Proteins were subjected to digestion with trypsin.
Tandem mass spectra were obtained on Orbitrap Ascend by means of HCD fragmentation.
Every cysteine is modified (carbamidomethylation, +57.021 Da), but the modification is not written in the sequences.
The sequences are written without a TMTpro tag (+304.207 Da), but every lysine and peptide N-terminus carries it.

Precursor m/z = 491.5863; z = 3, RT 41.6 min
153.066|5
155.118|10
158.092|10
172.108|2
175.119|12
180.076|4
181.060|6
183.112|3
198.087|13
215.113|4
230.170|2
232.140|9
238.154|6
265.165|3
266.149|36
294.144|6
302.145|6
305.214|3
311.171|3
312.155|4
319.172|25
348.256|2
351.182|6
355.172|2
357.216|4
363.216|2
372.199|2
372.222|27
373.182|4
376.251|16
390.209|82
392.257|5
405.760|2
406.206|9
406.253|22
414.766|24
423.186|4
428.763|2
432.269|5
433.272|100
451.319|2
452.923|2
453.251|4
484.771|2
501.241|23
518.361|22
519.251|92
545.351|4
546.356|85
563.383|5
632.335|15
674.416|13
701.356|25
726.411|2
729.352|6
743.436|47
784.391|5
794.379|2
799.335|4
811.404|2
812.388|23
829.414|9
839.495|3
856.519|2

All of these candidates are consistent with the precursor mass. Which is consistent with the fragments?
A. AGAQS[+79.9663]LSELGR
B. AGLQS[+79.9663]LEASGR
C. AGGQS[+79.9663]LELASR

B
b and y ions matched in the spectrum: 4 for A, 11 for B and 3 for C.

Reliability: very strong
Marked peaks: 158.09 is y1-NH3+, 175.12 is y1+, 215.11 is y2-NH3+, 232.14 is y2+, 302.15 is y3-NH3+, 305.21 is cleaved tag, 319.17 is y3+, 348.26 is a1+, 351.18 is y7-H3PO4++, 372.20 is y4-H2O+, 373.18 is y4-NH3+, 376.25 is b1+, 390.21 is y4+, 433.27 is b2+, 501.24 is y5-H2O+, 518.36 is a3+, 519.25 is y5+, 546.36 is b3+, 632.34 is y6+, 674.42 is b4+, 701.36 is y7-H3PO4+, 743.44 is b5-H3PO4+, 799.34 is y7+, 829.41 is y8-H3PO4+, 856.52 is b6-H3PO4+